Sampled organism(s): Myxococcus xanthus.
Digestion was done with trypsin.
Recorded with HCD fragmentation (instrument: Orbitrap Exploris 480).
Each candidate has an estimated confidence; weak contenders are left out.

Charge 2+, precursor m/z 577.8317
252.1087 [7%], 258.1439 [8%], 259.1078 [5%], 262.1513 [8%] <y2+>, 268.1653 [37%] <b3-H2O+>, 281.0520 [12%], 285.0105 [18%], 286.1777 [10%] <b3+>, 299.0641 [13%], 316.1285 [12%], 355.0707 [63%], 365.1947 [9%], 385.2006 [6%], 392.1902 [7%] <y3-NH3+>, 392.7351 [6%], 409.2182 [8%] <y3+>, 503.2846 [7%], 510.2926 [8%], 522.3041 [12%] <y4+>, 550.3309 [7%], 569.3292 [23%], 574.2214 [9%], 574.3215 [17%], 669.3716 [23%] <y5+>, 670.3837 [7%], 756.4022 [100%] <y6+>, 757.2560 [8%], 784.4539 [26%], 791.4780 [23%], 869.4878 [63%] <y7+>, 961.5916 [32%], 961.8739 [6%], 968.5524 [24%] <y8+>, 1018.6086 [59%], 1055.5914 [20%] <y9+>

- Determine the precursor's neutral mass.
  The neutral mass is 1153.649 Da, from (m/z − 1.00728) × 2.

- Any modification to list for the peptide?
  None.

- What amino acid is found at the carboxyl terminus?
  Arginine (R)

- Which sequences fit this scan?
    VSVISFIFSR - 99%